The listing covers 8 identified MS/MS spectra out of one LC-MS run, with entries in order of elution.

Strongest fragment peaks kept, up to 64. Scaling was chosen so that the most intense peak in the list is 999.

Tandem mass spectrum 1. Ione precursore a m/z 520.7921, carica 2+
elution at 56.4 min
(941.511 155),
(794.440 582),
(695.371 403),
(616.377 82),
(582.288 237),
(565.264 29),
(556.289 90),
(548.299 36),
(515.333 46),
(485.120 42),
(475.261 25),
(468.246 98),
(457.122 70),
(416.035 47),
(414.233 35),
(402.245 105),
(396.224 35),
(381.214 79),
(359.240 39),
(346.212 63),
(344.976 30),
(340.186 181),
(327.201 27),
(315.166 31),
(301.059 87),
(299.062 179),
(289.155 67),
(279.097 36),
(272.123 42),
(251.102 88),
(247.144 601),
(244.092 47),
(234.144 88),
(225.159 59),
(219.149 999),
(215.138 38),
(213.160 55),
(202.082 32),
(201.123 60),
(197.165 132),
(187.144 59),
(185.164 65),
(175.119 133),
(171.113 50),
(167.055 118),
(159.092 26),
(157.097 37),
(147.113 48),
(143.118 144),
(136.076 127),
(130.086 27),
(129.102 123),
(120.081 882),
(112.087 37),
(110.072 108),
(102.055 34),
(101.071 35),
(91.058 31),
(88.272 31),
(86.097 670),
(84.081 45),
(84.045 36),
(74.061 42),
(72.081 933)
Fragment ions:
147.11,y1
234.14,y2
381.21,y3
468.25,y4
582.29,y5
695.37,y6
794.44,y7
941.51,y8
247.14,b2
346.21,b3
129.10,y1-H2O
130.09,y1-NH3
565.26,y5-NH3
219.15,a2
185.16,int(VI-CO)
202.08,int(NS)
213.16,int(VI)
315.17,int(INS)
327.20,int(VIN)
414.23,int(VINS)
72.08,imm V
84.08,imm K-NH3
86.10,imm L/I
120.08,imm F
Best hit: VFVINSFSK
Chance of being right: 99%
Competing matches: -
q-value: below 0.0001
Taxon: Paracoccus denitrificans
Order not shown by the fragments: none

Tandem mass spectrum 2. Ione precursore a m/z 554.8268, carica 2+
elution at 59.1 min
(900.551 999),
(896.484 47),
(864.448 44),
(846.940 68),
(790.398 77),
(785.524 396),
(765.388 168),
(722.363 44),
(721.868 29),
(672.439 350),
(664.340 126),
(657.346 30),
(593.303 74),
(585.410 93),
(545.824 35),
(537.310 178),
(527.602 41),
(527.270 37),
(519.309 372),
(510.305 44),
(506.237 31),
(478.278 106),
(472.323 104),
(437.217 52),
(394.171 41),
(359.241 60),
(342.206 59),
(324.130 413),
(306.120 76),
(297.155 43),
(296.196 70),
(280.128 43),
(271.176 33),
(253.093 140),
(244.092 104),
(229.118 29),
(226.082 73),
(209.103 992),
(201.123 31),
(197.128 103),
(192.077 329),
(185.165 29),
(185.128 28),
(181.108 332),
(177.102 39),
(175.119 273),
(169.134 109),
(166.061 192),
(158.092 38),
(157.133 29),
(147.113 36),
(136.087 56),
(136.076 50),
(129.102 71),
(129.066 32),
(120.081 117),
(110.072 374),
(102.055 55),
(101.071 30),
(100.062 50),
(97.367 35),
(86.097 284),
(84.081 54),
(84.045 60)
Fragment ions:
175.12,y1
359.24,y3
472.32,y4
585.41,y5
672.44,y6
785.52,y7
900.55,y8
519.31,y9++
209.10,b2
324.13,b3
437.22,b4
158.09,y1-NH3
271.18,y2-NH3
510.31,y9-H2O++
306.12,b3-H2O
506.24,b5-H2O
181.11,a2
545.82,parent-H2O++
157.13,int(LA-CO)
185.13,int(LA)
201.12,int(LS)
229.12,int(DL)
253.09,int(HD)
86.10,imm L/I
110.07,imm H
Best hit: AHDLSILALR
Chance of being right: 99%
Competing matches: -
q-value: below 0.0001
Taxon: Paracoccus denitrificans
Order not shown by the fragments: A8-L9

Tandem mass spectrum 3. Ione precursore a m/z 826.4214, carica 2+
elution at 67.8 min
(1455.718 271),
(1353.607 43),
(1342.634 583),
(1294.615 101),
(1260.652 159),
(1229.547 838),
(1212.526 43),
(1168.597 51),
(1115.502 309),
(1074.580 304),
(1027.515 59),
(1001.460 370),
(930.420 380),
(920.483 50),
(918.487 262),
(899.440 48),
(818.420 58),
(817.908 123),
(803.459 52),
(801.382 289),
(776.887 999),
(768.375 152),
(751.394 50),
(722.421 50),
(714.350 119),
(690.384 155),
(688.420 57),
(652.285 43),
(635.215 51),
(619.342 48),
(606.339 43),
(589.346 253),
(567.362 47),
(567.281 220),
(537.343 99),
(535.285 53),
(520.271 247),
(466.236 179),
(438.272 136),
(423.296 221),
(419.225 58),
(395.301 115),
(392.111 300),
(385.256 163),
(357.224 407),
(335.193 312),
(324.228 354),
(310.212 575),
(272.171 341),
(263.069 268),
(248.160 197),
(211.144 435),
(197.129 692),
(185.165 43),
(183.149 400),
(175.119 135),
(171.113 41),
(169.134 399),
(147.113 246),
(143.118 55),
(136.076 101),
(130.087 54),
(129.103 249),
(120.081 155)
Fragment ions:
147.11,y1
248.16,y2
335.19,y3
466.24,y4
567.28,y5
714.35,y6
801.38,y7
930.42,y8
1001.46,y9
1115.50,y10
1229.55,y11
1342.63,y12
1455.72,y13
776.89,y14++
197.13,b2
310.21,b3
423.30,b4
537.34,b5
722.42,b7
129.10,y1-H2O
130.09,y1-NH3
1212.53,y11-NH3
768.38,y14-NH3++
920.48,b9-H2O
1168.60,b11-H2O
169.13,a2
395.30,a4
817.91,parent-NH3++
183.15,int(PL-CO)
211.14,int(PL)
324.23,int(PLL)
438.27,int(PLLN)
120.08,imm F
Best hit: VPLLNNAESFTMSTK
Chance of being right: 99%
Competing matches: -
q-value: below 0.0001
Taxon: Paracoccus denitrificans
Order not shown by the fragments: none

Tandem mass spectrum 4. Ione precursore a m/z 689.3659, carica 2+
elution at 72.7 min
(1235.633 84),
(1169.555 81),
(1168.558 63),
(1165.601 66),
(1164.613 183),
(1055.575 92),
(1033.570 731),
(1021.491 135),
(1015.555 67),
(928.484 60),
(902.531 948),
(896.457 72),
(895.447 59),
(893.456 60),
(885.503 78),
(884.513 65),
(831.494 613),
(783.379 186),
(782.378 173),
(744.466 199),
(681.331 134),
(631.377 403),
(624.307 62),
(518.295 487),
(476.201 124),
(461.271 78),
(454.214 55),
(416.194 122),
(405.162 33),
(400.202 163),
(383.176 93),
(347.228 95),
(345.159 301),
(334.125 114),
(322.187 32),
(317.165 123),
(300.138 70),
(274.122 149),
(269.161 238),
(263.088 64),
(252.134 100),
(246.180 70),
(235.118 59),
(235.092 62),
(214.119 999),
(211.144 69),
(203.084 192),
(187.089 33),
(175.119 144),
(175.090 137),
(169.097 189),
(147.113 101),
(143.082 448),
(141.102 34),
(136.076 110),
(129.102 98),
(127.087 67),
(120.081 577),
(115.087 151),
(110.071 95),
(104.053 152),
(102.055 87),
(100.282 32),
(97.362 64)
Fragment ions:
147.11,y1
246.18,y2
347.23,y3
461.27,y4
518.30,y5
631.38,y6
744.47,y7
831.49,y8
902.53,y9
1033.57,y10
1164.61,y11
143.08,b2
214.12,b3
345.16,b4
476.20,b5
129.10,y1-H2O
884.51,y9-H2O
885.50,y9-NH3
1015.56,y10-H2O
115.09,a2
317.17,a4
175.09,int(AM-CO)
203.08,int(AM)
235.09,int(MM-CO)
263.09,int(MM)
274.12,int(AAM)
334.13,int(AMM)
405.16,int(AAMM)
104.05,imm M
Best hit: AAAMMASLLGNTVK
Chance of being right: 99%
Competing matches: -
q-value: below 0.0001
Taxon: Paracoccus denitrificans
Order not shown by the fragments: none
Looks chimeric with: HPLAVSTADEFLTGSTFNR (3+, m/z 688.34): y1 175.12, b2 235.12, y5 624.31, y6 681.33, y7 782.38, b10 1021.49, b11 1168.56

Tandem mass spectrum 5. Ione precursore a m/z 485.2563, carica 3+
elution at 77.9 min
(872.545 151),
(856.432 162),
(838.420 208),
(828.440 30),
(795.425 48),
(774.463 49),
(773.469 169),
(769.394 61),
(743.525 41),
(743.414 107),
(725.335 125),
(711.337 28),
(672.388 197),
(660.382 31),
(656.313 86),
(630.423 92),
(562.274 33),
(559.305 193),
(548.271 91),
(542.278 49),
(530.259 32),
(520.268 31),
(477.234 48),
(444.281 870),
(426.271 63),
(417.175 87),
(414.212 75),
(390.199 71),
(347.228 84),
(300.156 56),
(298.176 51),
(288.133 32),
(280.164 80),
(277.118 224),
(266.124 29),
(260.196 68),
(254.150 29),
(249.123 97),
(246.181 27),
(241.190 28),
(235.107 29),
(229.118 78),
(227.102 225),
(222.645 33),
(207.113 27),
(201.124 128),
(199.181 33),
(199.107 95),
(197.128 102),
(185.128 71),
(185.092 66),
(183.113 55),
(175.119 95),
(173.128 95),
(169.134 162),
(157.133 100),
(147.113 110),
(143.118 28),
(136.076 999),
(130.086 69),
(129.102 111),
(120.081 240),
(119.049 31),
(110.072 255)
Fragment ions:
147.11,y1
260.20,y2
347.23,y3
444.28,y4
222.65,y4++
559.31,y5
672.39,y6
277.12,b2
390.20,b3
477.23,b4
548.27,b5
711.34,b6
129.10,y1-H2O
130.09,y1-NH3
426.27,y4-H2O
542.28,y5-NH3
530.26,b5-H2O
249.12,a2
157.13,int(AL-CO)
173.13,int(LS-CO)
183.11,int(LS-H2O)
185.09,int(PS)
185.13,int(AL)
201.12,int(LS)
207.11,int(AY-CO)
229.12,int(LD)
235.11,int(AY)
280.16,int(PSI-H2O)
298.18,int(PSI)
300.16,int(ALD)
120.08,imm F
136.08,imm Y
Best hit: FELSAYALDPSIK
Chance of being right: 99%
Competing matches: -
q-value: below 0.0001
Taxon: Paracoccus denitrificans
Order not shown by the fragments: F1-E2

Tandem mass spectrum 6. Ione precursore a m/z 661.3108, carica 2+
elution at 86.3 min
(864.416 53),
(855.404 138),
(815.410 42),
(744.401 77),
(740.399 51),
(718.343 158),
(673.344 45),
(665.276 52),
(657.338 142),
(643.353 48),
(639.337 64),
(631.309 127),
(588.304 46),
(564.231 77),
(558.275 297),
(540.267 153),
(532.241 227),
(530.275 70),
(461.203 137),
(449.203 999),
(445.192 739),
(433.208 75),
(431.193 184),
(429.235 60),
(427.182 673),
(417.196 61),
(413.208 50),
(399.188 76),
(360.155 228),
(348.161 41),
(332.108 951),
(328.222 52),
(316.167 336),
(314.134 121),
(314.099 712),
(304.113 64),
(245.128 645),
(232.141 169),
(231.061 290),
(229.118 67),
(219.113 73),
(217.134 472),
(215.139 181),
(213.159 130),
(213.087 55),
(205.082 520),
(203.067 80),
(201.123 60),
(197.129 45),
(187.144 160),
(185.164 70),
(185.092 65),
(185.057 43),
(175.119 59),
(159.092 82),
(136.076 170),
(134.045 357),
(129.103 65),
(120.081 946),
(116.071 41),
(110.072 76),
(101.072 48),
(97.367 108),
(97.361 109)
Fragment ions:
134.05,y1
205.08,y2
449.20,y4
564.23,y5
665.28,y6
231.06,b2
332.11,b3
445.19,b4
558.28,b5
657.34,b6
431.19,y4-H2O
314.10,b3-H2O
427.18,b4-H2O
540.27,b5-H2O
639.34,b6-H2O
855.40,b8-H2O
203.07,a2
304.11,a3
417.20,a4
185.09,int(DP-CO)
185.16,int(LV-CO)
187.14,int(TI-CO)
197.13,int(TI-H2O)
201.12,int(VT)
213.09,int(DP)
213.16,int(LV)
215.14,int(TI)
217.13,int(PF-CO)
219.11,int(FA)
245.13,int(PF)
314.13,int(TDP)
316.17,int(PFA)
328.22,int(TIL)
360.16,int(DPF)
429.24,int(LVTD)
461.20,int(TDPF)
120.08,imm F
Best hit: DDTILVTDPFAD
Chance of being right: 99%
Competing matches: -
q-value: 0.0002
Taxon: Paracoccus denitrificans
Order not shown by the fragments: P9-F10

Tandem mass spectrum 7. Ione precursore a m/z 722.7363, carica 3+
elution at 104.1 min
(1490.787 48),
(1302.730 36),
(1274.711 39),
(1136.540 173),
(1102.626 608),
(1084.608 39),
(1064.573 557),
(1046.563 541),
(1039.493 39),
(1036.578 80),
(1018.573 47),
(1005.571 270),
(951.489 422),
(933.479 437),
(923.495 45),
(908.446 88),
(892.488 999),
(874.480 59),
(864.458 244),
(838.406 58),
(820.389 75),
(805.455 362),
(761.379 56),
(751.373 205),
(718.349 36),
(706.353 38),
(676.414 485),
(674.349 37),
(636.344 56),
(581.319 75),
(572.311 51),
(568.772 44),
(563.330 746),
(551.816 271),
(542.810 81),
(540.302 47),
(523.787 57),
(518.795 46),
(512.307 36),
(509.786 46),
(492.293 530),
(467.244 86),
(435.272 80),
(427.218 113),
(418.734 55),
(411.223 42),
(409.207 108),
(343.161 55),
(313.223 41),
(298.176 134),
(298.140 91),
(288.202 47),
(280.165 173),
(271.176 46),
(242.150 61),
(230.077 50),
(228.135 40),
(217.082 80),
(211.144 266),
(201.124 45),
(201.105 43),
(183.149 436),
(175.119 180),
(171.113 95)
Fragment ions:
175.12,y1
288.20,y2
435.27,y3
492.29,y4
563.33,y5
676.41,y6
805.46,y7
892.49,y8
1005.57,y9
1102.63,y10
551.82,y10++
1302.73,y12
171.11,b2
242.15,b3
636.34,b7
751.37,b8
864.46,b9
951.49,b10
1064.57,b11
581.32,b12++
1274.71,b13
1490.79,b15
271.18,y2-NH3
874.48,y8-H2O
1084.61,y10-H2O
542.81,y10-H2O++
933.48,b10-H2O
467.24,b10-H2O++
1046.56,b11-H2O
523.79,b11-H2O++
572.31,b12-H2O++
923.50,a10
1036.58,a11
183.15,int(LP-CO)
201.12,int(IS)
211.14,int(LP)
217.08,int(SE)
228.14,int(GAV)
280.17,int(SLP-H2O)
298.18,int(SLP)
427.22,int(PLSE)
540.30,int(PLSEI)
Best hit: IGAVASHDISLPLSEIAGFIR
Chance of being right: 99%
Competing matches: -
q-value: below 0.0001
Taxon: Paracoccus denitrificans
Order not shown by the fragments: I1-G2, V4-H7
Looks chimeric with: DGGLYLPEAIPMFSADEIAR (3+, m/z 722.36): b3 230.08, b4 343.16, y6 674.35, y7 761.38, y8 908.45, y9 1039.49, y10 1136.54

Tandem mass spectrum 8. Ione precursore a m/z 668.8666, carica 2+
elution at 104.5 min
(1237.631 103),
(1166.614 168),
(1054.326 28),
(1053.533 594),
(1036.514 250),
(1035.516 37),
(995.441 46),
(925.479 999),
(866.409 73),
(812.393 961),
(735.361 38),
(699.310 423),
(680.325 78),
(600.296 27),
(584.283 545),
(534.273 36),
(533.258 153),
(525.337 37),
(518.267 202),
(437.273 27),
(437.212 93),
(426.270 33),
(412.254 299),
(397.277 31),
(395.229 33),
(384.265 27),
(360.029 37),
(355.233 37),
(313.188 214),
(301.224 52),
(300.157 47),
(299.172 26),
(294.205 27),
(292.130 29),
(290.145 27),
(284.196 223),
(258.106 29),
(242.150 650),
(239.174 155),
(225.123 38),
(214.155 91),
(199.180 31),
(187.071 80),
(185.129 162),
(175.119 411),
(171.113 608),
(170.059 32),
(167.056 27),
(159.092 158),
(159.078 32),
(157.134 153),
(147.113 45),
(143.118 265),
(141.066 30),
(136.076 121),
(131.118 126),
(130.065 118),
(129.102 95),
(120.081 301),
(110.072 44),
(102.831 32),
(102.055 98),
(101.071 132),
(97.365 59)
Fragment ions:
175.12,y1
290.15,y2
437.21,y3
584.28,y4
699.31,y5
812.39,y6
925.48,y7
1053.53,y8
1166.61,y9
171.11,b2
284.20,b3
412.25,b4
525.34,b5
1035.52,y8-H2O
1036.51,y8-NH3
518.27,y8-H2O++
395.23,b4-NH3
143.12,a2
157.13,int(AI-CO)
185.13,int(AI)
214.16,int(IQ-CO)
242.15,int(IQ)
313.19,int(AIQ)
355.23,int(IQI)
426.27,int(AIQI)
101.07,imm Q
120.08,imm F
Best hit: VAIQILDFFDR
Chance of being right: 99%
Competing matches: -
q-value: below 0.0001
Taxon: Paracoccus denitrificans
Order not shown by the fragments: V1-A2

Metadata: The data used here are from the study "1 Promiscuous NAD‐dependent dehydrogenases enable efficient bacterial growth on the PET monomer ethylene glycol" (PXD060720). The material is from Paracoccus denitrificans SD1. Sample conditions: material: cells. Proteolytic enzyme: trypsin. Recorded with HCD fragmentation (instrument: Orbitrap Exploris 480).